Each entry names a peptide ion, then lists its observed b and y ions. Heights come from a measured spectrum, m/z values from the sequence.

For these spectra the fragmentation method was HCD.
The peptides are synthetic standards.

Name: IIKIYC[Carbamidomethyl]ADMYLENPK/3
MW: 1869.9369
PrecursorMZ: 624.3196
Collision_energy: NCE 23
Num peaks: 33
147.113 7 y1
227.175 35 b2
244.166 12 y2
300.671 5 y5 2+
355.270 3 b3
358.208 15 y3
382.203 18 y6 2+
396.228 8 b6 2+
431.746 6 b7 2+
447.723 9 y7 2+
468.354 7 b4
487.251 48 y4
489.260 47 b8 2+
505.237 4 y8 2+
554.780 12 b9 2+
600.335 100 y5
620.770 7 y10 2+
631.418 6 b5
636.312 15 b10 2+
692.854 3 b11 2+
702.302 4 y11 2+
763.398 93 y6
791.448 6 b6
814.397 8 b13 2+
822.892 57 y13 2+
862.486 8 b7
879.434 18 y14 2+
894.439 28 y7
977.512 47 b8
1009.466 23 y8
1080.503 8 y9
1108.553 25 b9
1271.616 7 b10

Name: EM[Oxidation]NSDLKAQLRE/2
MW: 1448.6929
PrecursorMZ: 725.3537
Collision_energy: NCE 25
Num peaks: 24
148.060 3 y1
277.085 19 b2
304.162 17 y2
391.128 7 b3
417.246 22 y3
429.264 8 y7 2+
478.160 6 b4
530.293 5 y9 2+
545.304 37 y4
587.315 42 y10 2+
593.187 24 b5
616.341 100 y5
651.827 39 b11 2+
660.832 73 y11 2+
706.271 14 b6
744.436 60 y6
834.366 5 b7
857.520 66 y7
905.403 9 b8
972.547 25 y8
1033.462 5 b9
1059.579 21 y9
1146.546 3 b10
1173.622 36 y10

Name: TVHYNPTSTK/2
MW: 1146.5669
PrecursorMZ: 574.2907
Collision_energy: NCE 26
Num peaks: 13
147.113 3 y1
201.123 2 b2
248.160 1 y2
338.182 12 b3
474.233 100 y8 2+
501.238 5 b9 2+
501.246 5 b4
523.767 2 y9 2+
533.293 5 y5
615.289 2 b5
647.336 7 y6
810.399 19 y7
947.458 13 y8

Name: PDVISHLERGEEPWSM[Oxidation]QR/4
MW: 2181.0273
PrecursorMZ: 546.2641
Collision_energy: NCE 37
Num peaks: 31
175.119 24 y1
213.087 97 b2
269.126 8 y4 2+
303.178 19 y2
312.155 73 b3
325.169 11 b6 2+
410.692 17 y6 2+
411.879 2 b11 3+
425.239 13 b4
450.213 21 y3
454.893 21 b12 3+
487.244 17 b13 3+
512.271 10 b5
524.283 5 b9 2+
537.245 100 y4
586.606 3 y14 3+
617.315 29 b11 2+
624.300 5 y15 3+
646.296 3 y10 2+
649.330 10 b6
681.836 69 b12 2+
710.817 3 y11 2+
723.324 27 y5
730.362 13 b13 2+
767.359 18 y12 2+
820.377 19 y6
823.402 5 b14 2+
835.889 4 y13 2+
879.405 20 y14 2+
935.947 4 y15 2+
1362.665 4 b12

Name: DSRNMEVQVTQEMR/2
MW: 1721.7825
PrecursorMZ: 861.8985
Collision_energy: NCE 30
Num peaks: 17
175.119 4 y1
306.159 10 y2
359.167 3 b3
435.202 1 y3
664.308 3 y5
733.293 3 b6
804.385 100 y13 2+
832.362 1 b7
891.435 4 y7
960.420 1 b8
990.504 5 y8
1059.489 2 b9
1119.546 3 y9
1250.587 1 y10
1364.630 3 y11
1417.638 6 b12
1548.678 1 b13

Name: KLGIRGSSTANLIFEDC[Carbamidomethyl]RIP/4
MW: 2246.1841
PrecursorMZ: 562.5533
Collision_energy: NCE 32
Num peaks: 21
116.071 22 y1
229.155 2 y2
242.186 2 b2
400.235 1 b12 3+
400.243 1 b8 2+
450.767 5 b9 2+
468.716 4 y7 2+
486.285 15 b10 2+
543.307 100 b11 2+
545.286 22 y4
599.849 74 b12 2+
656.391 12 b13 2+
660.313 20 y5
673.686 2 b18 3+
711.381 2 b19 3+
789.356 18 y6
936.424 41 y7
971.563 3 b10
1049.508 2 y8
1085.606 10 b11
1198.690 3 b12

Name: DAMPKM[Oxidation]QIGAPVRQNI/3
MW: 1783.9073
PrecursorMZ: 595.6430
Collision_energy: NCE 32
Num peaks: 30
132.102 10 y1
187.071 44 b2
246.145 2 y2
318.112 18 b3
345.651 1 b6 2+
363.716 52 y6 2+
374.203 2 y3
399.235 2 y7 2+
409.680 6 b7 2+
415.165 1 b4
466.222 3 b8 2+
494.733 4 b9 2+
530.305 9 y4
543.260 3 b5
629.373 8 y5
685.882 4 y12 2+
690.295 5 b6
726.426 100 y6
734.409 26 y13 2+
770.392 2 b14 2+
797.463 11 y7
799.929 4 y14 2+
818.354 16 b7
827.414 3 b15 2+
854.484 75 y8
967.568 5 y9
988.459 2 b9
1059.496 1 b10
1095.627 2 y10
1242.662 1 y11

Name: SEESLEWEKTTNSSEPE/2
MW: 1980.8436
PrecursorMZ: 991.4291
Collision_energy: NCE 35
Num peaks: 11
148.060 6 y1
217.082 16 b2
245.113 100 y2
346.124 7 b3
433.157 3 b4
546.241 2 b5
675.283 3 b6
861.362 3 b7
990.405 2 b8
1219.548 3 b10
1434.638 1 b12

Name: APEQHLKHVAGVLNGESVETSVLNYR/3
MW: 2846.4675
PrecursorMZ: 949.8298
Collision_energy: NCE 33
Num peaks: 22
169.097 23 b2
175.119 30 y1
298.140 15 b3
426.732 13 y7 2+
452.225 18 y3
556.304 22 b10 2+
565.309 18 y4
584.815 46 b11 2+
634.349 63 b12 2+
664.378 17 y5
676.341 36 b6
690.891 37 b13 2+
751.410 41 y6
804.436 18 b7
852.457 71 y7
981.500 100 y8
1040.564 26 b9
1080.568 49 y9
1167.600 64 y10
1296.643 22 y11
1353.664 81 y12
1380.775 15 b13

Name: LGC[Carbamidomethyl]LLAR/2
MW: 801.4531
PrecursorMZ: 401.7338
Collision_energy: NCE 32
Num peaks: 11
171.113 11 b2
175.119 20 y1
236.666 1 y4 2+
246.156 13 y2
316.681 3 y5 2+
331.143 19 b3
359.240 31 y3
444.228 2 b4
472.324 37 y4
632.355 35 y5
689.376 100 y6

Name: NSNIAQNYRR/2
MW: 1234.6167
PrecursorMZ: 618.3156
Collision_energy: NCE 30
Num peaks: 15
175.119 100 y1
202.082 72 b2
316.125 47 b3
331.220 8 y2
404.215 9 y6 2+
429.209 22 b4
460.757 10 y7 2+
500.246 3 b5
517.778 17 y8 2+
561.294 22 y9 2+
608.326 10 y4
736.385 12 y5
807.422 26 y6
920.506 5 y7
1061.512 43 b9